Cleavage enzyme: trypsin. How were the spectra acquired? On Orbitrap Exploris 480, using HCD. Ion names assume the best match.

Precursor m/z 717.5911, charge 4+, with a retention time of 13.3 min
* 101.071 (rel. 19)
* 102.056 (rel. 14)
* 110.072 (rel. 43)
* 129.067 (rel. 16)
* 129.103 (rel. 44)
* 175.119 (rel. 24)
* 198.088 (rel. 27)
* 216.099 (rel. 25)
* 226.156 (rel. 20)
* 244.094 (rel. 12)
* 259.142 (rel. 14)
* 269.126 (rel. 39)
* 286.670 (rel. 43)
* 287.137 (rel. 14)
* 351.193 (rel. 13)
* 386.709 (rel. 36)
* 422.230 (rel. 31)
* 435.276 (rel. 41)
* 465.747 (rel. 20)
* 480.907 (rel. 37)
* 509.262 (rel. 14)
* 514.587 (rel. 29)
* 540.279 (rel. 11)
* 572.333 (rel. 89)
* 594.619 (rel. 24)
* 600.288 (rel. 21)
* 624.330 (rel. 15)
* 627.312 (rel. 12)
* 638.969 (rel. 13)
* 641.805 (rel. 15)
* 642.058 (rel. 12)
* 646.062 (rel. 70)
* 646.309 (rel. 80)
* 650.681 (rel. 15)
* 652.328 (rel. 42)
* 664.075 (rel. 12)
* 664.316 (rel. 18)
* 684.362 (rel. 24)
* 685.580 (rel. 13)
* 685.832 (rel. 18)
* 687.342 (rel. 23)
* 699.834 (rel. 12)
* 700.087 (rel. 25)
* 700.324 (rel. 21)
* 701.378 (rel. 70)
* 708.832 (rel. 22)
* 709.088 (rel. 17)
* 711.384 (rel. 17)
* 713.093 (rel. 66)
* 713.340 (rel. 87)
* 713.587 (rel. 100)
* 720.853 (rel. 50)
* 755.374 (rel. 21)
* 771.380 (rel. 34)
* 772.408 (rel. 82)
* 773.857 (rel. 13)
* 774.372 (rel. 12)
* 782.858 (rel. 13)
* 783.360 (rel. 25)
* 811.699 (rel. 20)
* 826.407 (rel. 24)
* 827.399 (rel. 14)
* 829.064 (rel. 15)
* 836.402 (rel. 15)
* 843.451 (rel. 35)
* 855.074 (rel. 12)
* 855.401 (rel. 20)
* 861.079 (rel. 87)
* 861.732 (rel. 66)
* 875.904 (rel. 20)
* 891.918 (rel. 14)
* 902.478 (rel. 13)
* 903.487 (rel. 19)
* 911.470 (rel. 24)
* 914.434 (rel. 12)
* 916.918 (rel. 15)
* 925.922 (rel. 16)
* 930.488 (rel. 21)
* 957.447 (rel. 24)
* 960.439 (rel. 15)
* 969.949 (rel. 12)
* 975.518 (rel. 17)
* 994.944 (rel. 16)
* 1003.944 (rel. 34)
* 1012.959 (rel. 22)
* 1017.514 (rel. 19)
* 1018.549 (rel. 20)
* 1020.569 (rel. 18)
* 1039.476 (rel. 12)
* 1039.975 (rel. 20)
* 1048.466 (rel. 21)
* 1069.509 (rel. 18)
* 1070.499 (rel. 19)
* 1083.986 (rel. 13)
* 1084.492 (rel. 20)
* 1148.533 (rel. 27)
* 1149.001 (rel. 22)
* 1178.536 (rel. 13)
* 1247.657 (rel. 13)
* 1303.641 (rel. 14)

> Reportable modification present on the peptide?
None to report.

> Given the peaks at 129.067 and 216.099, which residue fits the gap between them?
Subtraction gives 87.032, which matches the residue mass of serine (S) (87.032).

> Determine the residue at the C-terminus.
Arginine (R)

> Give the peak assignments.
mz,ion
175.119,y1+
435.276,y3+
572.333,y4+
286.670,y4++
701.378,y5+
351.193,y5++
772.408,y6+
386.709,y6++
843.451,y7+
422.230,y7++
930.488,y8+
465.747,y8++
1017.514,y9+
509.262,y9++
1303.641,y13+
652.328,y13++
720.853,y14++
480.907,y14+++
771.380,y15++
514.587,y15+++
600.288,y17+++
957.447,y18++
1178.536,y22++
861.079,y24+++
685.580,y26++++
699.834,y27++++
129.067,b2+
216.099,b3+
287.137,b4+
627.312,b7+
755.374,b8+
826.407,b9+
1069.509,b11+
782.858,b15++
925.922,b19++
1012.959,b21++
1048.466,b22++
1083.986,b23++
811.699,b25+++
827.399,y16-NH3++
198.088,b3-H2O+
269.126,b4-H2O+
773.857,b15-H2O++
916.918,b19-H2O++
960.439,b20-H2O++
1003.944,b21-H2O++
1039.476,b22-H2O++
1039.975,b22-NH3++
101.071,a2+
259.142,a4+
713.093,p-H2O++++
713.340,p-NH3++++
226.156,int(PK)
244.094,int(DQ)
540.279,int(PKDQA)
102.056,imm. E
110.072,imm. H
685.832,y26++++ isotope
700.087,y27++++ isotope
713.587,p-NH3++++ isotope
1084.492,b23++ isotope

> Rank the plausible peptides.
1) AGSAPKDQAQDQETHGGATSSAAEHFLR | 0.99